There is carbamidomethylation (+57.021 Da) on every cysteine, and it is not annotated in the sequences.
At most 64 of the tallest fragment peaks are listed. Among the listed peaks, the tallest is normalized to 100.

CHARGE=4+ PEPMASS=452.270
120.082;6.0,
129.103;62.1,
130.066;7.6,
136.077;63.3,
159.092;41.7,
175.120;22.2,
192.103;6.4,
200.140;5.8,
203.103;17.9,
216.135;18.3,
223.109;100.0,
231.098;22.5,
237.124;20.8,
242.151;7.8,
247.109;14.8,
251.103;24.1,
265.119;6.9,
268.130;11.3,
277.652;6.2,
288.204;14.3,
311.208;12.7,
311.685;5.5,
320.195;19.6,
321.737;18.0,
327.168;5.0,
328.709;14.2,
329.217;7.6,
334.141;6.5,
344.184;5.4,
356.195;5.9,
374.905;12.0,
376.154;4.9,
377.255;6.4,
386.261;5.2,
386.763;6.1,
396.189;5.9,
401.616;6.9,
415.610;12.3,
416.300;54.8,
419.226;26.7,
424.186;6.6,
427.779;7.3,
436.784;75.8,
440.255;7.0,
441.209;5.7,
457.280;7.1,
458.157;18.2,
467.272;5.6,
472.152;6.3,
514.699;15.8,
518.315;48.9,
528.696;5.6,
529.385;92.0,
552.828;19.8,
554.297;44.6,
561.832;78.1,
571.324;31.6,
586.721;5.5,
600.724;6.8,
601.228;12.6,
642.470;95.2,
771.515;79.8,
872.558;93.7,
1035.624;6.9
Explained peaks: {"175.120": "y1", "288.204": "y2", "416.300": "y3", "529.385": "y4", "642.470": "y5", "321.737": "y5^2+", "771.515": "y6", "386.261": "y6^2+", "872.558": "y7", "436.784": "y7^2+", "1035.624": "y8", "518.315": "y8^2+", "561.832": "y9^2+", "216.135": "b2", "329.217": "b3", "457.280": "b4", "571.324": "b5", "200.140": "y3-17^2+", "377.255": "y6-18^2+", "427.779": "y7-18^2+", "552.828": "y9-18^2+", "311.208": "b3-18", "440.255": "b4-17", "554.297": "b5-17", "277.652": "b5-17^2+", "203.103": "internal TE-28", "223.109": "internal SY-28", "231.098": "internal TE", "237.124": "internal YT-28", "242.151": "internal LQ", "247.109": "internal YT-18", "251.103": "internal SY", "265.119": "internal YT", "344.184": "internal TEI", "356.195": "internal LQN", "136.077": "imm(Y)"}
Shortlist:
* SKLQNLSYTEILKIR (prob. 0.99)
Chemical formula: C81H140N22O24 | Matched intensity: 77% | Cleavages seen: 13 of 14 | Source protein: Engulfment and cell motility protein 1 (ELMO1, Q92556) | Organism: Homo sapiens | Measured neutral mass: 1805.051 Da | Order not shown by the fragments: S1-K2

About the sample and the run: Organism: Homo sapiens. Proteolysis was carried out with trypsin. The peptide ions were fragmented by HCD.